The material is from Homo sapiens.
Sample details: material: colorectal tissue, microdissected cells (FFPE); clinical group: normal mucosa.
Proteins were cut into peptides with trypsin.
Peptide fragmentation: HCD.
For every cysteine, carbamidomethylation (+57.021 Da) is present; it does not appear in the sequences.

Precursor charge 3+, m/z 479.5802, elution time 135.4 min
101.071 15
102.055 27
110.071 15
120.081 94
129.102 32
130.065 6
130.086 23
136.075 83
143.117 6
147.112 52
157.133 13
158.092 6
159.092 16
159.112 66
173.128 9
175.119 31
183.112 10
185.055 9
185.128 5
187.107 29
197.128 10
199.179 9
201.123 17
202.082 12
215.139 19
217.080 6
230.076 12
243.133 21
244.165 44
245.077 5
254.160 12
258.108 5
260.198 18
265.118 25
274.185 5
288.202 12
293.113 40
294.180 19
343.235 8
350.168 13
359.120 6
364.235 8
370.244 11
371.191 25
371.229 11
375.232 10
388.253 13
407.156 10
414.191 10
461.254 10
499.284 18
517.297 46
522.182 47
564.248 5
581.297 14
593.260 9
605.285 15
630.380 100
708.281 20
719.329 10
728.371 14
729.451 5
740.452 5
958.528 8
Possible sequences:
* SVYENDVLEQLK 99%
Mods: none | Theoretical neutral mass: 1435.7195 Da | Precursor error: -0.5 ppm | Cleavages seen: 10 of 11 | Protein match: Regulation of nuclear pre-mRNA domain-containing protein 1A (RPRD1A, Q96P16) | Position in protein: 115-126 | Measured neutral mass: 1435.719 Da | Order taken from the database: S1-V2
Marked peaks:
- 101.071: imm(Q)
- 102.055: imm(E)
- 129.102: y1-H2O
- 130.086: y1-NH3
- 136.075: imm(Y)
- 147.112: y1
- 159.112: a2
- 187.107: b2
- 260.198: y2
- 350.168: b3
- 359.120: END internal
- 370.244: y3-H2O
- 371.191: LEQ internal
- 371.229: y3-NH3
- 388.253: y3
- 407.156: YEN internal
- 499.284: y4-H2O
- 517.297: y4
- 522.182: YEND internal
- 593.260: b5
- 630.380: y5
- 708.281: b6
- 729.451: y6
- 958.528: y8